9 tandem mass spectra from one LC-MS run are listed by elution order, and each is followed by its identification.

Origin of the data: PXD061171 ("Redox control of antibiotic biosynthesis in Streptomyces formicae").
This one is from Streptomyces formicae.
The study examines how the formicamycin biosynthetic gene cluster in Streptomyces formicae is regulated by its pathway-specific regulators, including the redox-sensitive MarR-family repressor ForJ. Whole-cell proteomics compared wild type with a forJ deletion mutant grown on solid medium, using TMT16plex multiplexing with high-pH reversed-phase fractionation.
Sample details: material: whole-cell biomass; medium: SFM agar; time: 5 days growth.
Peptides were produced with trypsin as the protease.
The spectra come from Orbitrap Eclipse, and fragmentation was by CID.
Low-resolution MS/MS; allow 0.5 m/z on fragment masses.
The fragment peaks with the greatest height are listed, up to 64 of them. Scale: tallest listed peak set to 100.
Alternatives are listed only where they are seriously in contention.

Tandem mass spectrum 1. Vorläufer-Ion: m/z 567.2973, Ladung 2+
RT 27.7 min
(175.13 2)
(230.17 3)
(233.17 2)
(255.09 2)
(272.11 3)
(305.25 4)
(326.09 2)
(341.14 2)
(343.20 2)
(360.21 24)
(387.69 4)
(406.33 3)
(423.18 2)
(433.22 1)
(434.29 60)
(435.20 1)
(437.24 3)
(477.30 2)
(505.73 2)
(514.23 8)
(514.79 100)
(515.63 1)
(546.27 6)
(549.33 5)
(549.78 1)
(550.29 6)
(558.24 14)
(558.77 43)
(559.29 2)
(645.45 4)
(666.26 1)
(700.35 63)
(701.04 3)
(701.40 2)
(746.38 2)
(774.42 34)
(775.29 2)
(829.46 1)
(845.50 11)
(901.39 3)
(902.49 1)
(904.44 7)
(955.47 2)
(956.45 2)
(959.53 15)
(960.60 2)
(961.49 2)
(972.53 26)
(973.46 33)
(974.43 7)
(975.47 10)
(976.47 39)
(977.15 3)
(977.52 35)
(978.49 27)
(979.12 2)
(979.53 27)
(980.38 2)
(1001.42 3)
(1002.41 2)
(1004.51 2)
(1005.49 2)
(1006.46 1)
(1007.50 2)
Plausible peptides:
  [TMTpro]-EPNEANR (prob. 0.98)
What each peak is: y1 (175.13), y2-NH3 (272.11), y3-NH3 (343.20), y3 (360.21), a1 (406.33), b1 (434.29), b1 isotope (435.20), parent-H2O^2 (558.24), b3 (645.45), y6 (700.35), b4 (774.42), b4 isotope (775.29), b5 (845.50), b6 (959.53), b6 isotope (960.60)

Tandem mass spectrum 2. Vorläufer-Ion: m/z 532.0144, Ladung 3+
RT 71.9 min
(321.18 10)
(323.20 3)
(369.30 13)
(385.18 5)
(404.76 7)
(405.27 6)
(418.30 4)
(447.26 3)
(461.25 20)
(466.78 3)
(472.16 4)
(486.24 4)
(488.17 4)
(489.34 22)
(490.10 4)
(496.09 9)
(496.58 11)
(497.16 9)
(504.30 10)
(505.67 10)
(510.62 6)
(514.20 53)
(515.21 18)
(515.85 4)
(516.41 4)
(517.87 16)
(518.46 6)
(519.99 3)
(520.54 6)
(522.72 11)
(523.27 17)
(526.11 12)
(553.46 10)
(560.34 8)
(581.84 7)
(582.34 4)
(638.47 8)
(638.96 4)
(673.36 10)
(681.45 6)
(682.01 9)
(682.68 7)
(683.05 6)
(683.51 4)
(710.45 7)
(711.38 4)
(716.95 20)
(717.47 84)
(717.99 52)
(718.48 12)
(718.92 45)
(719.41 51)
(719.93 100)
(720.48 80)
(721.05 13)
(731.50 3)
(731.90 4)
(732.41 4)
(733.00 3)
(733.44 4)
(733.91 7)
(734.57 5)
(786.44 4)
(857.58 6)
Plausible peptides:
  [TMTpro]-K[TMTpro]ALLAGLSGR (prob. 0.90)
What each peak is: b1^2 (369.30), b3^2 (461.25), y5 (489.34), b4^2 (517.87), parent-H2O^3 (526.11), b5^2 (553.46), y6 (560.34), b7^2 (638.47), y7 (673.36), b8^2 (682.01), y8 (786.44), y9 (857.58)

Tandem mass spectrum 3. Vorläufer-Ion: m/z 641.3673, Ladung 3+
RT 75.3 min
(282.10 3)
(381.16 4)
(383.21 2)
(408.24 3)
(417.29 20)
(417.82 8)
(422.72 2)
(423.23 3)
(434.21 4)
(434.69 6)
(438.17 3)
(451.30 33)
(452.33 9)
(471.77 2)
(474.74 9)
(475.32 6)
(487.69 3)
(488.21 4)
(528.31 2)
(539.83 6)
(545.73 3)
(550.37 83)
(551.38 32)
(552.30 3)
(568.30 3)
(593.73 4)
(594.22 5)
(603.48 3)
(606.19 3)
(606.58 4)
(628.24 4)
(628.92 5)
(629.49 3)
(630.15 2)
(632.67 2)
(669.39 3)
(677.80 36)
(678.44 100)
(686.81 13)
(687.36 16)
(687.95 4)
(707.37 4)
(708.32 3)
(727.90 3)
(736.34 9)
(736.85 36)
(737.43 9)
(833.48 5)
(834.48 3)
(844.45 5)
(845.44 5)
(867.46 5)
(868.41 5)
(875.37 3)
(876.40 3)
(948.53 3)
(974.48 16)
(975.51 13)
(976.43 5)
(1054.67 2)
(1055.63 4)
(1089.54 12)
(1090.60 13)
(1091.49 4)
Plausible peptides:
  [TMTpro]-TWDPAVDPSVVK[TMTpro] (prob. 0.99)
What each peak is: y5^2 (417.29), y1 (451.30), y1 isotope (452.33), y6^2 (474.74), y2 (550.37), y2 isotope (551.38), b10-H2O^2 (677.80), b10^2 (687.36), b3 (707.37), b11^2 (736.85), y5 (833.48), y5 isotope (834.48), b5 (875.37), y6 (948.53), b6 (974.48), b7 (1089.54)

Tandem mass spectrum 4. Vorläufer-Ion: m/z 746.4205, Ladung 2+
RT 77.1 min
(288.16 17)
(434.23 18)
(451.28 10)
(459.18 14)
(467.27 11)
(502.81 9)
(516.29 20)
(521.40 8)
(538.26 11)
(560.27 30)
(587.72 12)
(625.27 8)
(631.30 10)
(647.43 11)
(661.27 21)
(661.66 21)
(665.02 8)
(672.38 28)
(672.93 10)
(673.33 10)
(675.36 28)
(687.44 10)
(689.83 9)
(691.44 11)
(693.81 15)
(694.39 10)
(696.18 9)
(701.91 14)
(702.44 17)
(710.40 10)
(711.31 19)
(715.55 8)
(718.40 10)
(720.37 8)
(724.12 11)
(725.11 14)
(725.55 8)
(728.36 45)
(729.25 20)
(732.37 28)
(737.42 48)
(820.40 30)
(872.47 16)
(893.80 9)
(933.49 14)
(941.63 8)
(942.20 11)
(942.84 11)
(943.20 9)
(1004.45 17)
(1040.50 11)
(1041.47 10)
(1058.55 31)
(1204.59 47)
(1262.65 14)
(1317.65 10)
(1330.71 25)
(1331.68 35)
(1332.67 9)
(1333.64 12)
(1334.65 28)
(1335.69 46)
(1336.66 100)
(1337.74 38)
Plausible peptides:
  [TMTpro]-ESVAELAAEIR (prob. 0.99)
What each peak is: y2 (288.16), b1 (434.23), y6 (672.38), b4 (691.44), parent-H2O^2 (737.42), b5 (820.40), y8 (872.47), b6 (933.49), b7 (1004.45), y10-H2O (1040.50), y10 (1058.55), b9 (1204.59), b10 (1317.65)

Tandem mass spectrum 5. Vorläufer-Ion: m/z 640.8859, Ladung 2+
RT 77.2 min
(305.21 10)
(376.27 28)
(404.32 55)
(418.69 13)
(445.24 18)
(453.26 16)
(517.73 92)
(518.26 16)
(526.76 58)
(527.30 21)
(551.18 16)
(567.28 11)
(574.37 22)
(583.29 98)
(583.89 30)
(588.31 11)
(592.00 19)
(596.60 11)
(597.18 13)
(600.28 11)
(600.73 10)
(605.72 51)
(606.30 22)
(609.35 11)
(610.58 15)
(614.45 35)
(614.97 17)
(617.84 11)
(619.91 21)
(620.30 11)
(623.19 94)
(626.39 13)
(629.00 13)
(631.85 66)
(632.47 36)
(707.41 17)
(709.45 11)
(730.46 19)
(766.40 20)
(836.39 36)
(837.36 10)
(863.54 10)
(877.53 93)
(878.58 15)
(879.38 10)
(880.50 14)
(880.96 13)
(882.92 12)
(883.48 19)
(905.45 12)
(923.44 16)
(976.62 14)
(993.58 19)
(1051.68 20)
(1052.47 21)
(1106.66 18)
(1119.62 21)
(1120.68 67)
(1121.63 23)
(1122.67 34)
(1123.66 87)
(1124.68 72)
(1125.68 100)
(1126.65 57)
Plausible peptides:
  [TMTpro]-VFSAGINLR (prob. 0.99)
What each peak is: a1 (376.27), b1 (404.32), b2 (551.18), b3-H2O (620.30), y6-NH3 (626.39), parent-H2O^2 (631.85), b4 (709.45), y7 (730.46), b5 (766.40), y8 (877.53), y8 isotope (878.58), b7-NH3 (976.62), b7 (993.58), b8 (1106.66)

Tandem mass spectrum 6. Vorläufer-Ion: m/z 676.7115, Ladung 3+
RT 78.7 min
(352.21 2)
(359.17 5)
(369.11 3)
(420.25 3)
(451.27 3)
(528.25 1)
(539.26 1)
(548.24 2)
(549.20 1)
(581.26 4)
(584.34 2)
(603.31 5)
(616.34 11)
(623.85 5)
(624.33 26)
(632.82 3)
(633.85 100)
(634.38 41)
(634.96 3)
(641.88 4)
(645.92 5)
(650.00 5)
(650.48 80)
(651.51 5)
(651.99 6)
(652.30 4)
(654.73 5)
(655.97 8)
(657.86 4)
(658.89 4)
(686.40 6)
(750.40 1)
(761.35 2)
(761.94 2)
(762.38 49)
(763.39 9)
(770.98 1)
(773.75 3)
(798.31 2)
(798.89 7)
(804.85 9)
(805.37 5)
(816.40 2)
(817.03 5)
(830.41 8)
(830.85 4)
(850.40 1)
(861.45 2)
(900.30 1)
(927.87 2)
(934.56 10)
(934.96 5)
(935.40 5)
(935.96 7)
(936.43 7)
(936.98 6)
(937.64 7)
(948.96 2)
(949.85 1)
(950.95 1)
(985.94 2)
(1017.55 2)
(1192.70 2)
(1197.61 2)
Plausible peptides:
  [TMTpro]-DAGVDVPLRDFGIPPR (prob. 0.99)
What each peak is: y3 (369.11), b1 (420.25), y10^2 (584.34), y11^2 (633.85), y6 (686.40), b5 (762.38), b5 isotope (763.39), y15^2 (804.85), b13^2 (830.41), b6 (861.45)

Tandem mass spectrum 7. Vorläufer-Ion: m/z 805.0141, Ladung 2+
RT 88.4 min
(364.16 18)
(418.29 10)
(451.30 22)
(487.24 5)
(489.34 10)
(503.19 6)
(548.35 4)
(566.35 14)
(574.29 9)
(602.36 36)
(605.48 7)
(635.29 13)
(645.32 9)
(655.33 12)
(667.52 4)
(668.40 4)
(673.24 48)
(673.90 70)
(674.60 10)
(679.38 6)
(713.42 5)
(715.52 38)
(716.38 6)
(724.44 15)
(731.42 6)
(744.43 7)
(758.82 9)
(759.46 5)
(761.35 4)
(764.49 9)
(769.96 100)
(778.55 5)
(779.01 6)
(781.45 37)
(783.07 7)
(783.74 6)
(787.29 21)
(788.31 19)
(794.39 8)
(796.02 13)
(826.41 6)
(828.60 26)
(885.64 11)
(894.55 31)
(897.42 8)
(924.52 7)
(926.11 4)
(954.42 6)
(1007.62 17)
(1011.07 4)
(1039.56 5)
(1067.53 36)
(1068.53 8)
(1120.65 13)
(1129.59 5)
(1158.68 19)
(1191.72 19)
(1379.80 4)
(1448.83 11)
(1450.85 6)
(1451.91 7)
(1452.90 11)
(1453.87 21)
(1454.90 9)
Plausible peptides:
  [TMTpro]-LALIIGGTDK[TMTpro] (prob. 0.99)
What each peak is: b1 (418.29), y1 (451.30), b2 (489.34), y2-H2O (548.35), y2 (566.35), a3 (574.29), b3 (602.36), y3 (667.52), b4 (715.52), b4 isotope (716.38), y4 (724.44), y5-NH3 (764.49), y5 (781.45), parent-H2O^2 (796.02), b5 (828.60), b6 (885.64), y6 (894.55), b7-H2O (924.52), y7 (1007.62), y8 (1120.65), b9 (1158.68), y9 (1191.72)

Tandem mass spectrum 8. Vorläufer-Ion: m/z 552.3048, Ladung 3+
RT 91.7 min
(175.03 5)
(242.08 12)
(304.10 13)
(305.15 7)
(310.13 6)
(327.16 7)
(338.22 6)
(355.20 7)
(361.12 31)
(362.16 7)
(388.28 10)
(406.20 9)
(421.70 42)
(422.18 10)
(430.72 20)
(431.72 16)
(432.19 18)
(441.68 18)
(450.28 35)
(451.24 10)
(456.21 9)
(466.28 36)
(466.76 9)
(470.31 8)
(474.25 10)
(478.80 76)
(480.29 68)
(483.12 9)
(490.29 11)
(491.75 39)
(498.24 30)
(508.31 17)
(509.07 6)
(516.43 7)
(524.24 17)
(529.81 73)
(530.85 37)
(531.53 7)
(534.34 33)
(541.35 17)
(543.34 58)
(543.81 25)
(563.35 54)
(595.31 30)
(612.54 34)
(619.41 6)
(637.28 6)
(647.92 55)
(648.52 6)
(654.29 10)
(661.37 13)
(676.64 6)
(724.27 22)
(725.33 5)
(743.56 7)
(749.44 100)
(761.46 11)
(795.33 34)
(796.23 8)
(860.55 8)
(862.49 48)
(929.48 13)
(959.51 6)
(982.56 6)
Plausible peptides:
  [TMTpro]-LLETVAEYAGER (prob. 0.90)
What each peak is: y1 (175.03), y2 (304.10), y3 (361.12), y3 isotope (362.16), b5^2 (430.72), y4 (432.19), b6^2 (466.28), y9^2 (498.24), y5 (595.31), b8^2 (612.54), y11^2 (619.41), b9^2 (647.92), b10^2 (676.64), y6 (724.27), y6 isotope (725.33), b4-H2O (743.56), b4 (761.46), y7 (795.33), y7 isotope (796.23), b5 (860.55)

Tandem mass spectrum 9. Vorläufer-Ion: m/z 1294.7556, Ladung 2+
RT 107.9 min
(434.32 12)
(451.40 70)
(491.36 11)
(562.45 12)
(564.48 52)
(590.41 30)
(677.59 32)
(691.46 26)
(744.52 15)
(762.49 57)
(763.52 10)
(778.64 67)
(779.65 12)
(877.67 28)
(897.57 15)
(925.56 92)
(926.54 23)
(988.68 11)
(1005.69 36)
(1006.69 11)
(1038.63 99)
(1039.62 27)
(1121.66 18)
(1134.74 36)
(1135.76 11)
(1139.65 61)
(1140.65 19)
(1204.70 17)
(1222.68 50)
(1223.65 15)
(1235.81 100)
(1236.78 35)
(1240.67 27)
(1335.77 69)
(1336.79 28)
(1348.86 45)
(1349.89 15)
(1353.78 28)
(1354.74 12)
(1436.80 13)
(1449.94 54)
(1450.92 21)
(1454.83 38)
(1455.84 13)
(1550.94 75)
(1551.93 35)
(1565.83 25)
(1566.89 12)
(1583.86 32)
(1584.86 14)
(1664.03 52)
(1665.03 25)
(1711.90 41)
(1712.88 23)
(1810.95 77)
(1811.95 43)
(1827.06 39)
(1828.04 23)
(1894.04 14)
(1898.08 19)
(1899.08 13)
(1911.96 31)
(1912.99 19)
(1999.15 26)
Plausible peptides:
  [TMTpro]-EGVTAYLTTLTEQVTLIK[TMTpro] (prob. 0.99)
What each peak is: b1 (434.32), y1 (451.40), b2 (491.36), a3 (562.45), y2 (564.48), b3 (590.41), y3 (677.59), b4 (691.46), b5-H2O (744.52), b5 (762.49), b5 isotope (763.52), y4 (778.64), y4 isotope (779.65), y5 (877.67), a6 (897.57), b6 (925.56), b6 isotope (926.54), y6-NH3 (988.68), y6 (1005.69), y6 isotope (1006.69), b7 (1038.63), b7 isotope (1039.62), b8-H2O (1121.66), y7 (1134.74), y7 isotope (1135.76), b8 (1139.65), b8 isotope (1140.65), b9-H2O (1222.68), b9-H2O isotope (1223.65), y8 (1235.81), y8 isotope (1236.78), b9 (1240.67), b10-H2O (1335.77), b10-H2O isotope (1336.79), y9 (1348.86), y9 isotope (1349.89), b10 (1353.78), b10 isotope (1354.74), b11-H2O (1436.80), y10 (1449.94), y10 isotope (1450.92), b11 (1454.83), b11 isotope (1455.84), y11 (1550.94), y11 isotope (1551.93), b12-H2O (1565.83), b12-H2O isotope (1566.89), b12 (1583.86), b12 isotope (1584.86), y12 (1664.03), y12 isotope (1665.03), b13 (1711.90), b13 isotope (1712.88), b14 (1810.95), b14 isotope (1811.95), y13 (1827.06), y13 isotope (1828.04), b15-H2O (1894.04), y14 (1898.08), y14 isotope (1899.08), b15 (1911.96), b15 isotope (1912.99), y15 (1999.15)